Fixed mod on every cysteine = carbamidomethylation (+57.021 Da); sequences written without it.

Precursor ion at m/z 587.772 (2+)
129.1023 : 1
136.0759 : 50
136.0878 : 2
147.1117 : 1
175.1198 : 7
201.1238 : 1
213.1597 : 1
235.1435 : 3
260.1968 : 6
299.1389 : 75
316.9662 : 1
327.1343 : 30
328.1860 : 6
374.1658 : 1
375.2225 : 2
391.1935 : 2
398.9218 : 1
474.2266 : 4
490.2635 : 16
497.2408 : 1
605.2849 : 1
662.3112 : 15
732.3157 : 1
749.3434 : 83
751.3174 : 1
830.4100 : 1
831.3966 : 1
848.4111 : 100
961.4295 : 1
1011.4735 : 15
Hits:
#1 YYVSGDVSER (prob. 99%)
Elemental formula: C51H75N13O19 | Theoretical neutral mass: 1173.5302 Da | Bond coverage: 8 of 9 | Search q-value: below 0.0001
Fragment matches:
129.1023 : 1 "n/a"
136.0759 : 50 "imm Y"
136.0878 : 2 "n/a"
147.1117 : 1 "n/a"
175.1198 : 7 "y1"
201.1238 : 1 "n/a"
213.1597 : 1 "n/a"
235.1435 : 3 "n/a"
260.1968 : 6 "n/a"
299.1389 : 75 "a2"
316.9662 : 1 "n/a"
327.1343 : 30 "b2"
328.1860 : 6 "n/a"
374.1658 : 1 "y3-NH3"
375.2225 : 2 "n/a"
391.1935 : 2 "y3"
398.9218 : 1 "n/a"
474.2266 : 4 "n/a"
490.2635 : 16 "y4"
497.2408 : 1 "y9-H2O++"
605.2849 : 1 "y5"
662.3112 : 15 "y6"
732.3157 : 1 "y7-NH3"
749.3434 : 83 "y7"
751.3174 : 1 "n/a"
830.4100 : 1 "n/a"
831.3966 : 1 "n/a"
848.4111 : 100 "y8"
961.4295 : 1 "n/a"
1011.4735 : 15 "y9"

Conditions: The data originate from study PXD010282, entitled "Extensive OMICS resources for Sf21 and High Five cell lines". Species listed for the study: Spodoptera frugiperda and Trichoplusia ni. Recorded for this sample: strain: High Five; material: cells; extract: tryptic peptides, high pH reversed-phase prefractionated; method: MaxQuant Andromeda peak list, HCD FTMS. The peptides result from digestion with trypsin. These are deconvoluted peaks, so an ion of higher charge, the precursor included, can appear at its 1+ m/z.